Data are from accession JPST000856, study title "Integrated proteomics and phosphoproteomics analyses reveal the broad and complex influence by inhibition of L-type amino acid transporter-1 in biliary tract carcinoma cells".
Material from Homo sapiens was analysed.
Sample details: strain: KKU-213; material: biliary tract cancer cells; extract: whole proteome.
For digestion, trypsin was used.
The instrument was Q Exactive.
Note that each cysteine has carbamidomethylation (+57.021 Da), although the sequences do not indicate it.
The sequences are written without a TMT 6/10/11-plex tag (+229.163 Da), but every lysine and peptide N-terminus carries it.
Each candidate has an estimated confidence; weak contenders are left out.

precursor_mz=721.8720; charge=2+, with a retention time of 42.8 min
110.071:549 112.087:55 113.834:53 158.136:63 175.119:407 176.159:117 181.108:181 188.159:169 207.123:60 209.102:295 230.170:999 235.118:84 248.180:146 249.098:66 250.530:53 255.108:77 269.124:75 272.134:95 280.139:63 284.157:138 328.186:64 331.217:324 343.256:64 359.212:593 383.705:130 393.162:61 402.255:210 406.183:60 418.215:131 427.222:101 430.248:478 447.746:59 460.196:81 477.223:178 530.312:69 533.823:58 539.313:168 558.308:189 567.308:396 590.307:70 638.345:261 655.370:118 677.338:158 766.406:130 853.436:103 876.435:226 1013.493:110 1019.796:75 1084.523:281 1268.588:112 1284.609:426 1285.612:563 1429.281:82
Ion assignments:
m/z 175.119: y1
m/z 477.223: y4
m/z 590.307: y5
m/z 677.338: y6
m/z 876.435: y8
m/z 1013.493: y9
m/z 1084.523: y10
m/z 359.212: b1
m/z 430.248: b2
m/z 567.308: b3
m/z 638.345: b4
m/z 766.406: b5
m/z 383.705: b5²⁺
m/z 853.436: b6
m/z 427.222: b6²⁺
m/z 272.134: y2-NH3
m/z 460.196: y4-NH3
m/z 418.215: b6-H2O²⁺
m/z 331.217: a1
m/z 402.255: a2
m/z 539.313: a3
m/z 181.108: AH-CO internal
m/z 209.102: AH internal
m/z 280.139: AHA internal
m/z 110.071: Imm-H
m/z 112.087: Imm-R-NH3
m/z 230.170: whole tag
What it could be:
- EAHAQSIGMNR | firm
Chemical formula: C56[13C]4H100N19[15N]O19S
Calculated mass: 1441.7299 Da
Explained intensity: 69%
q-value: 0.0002
Protein match: DNA replication licensing factor MCM3 (MCM3, P25205)
Location: 757-767
Measured neutral mass: 1441.729 Da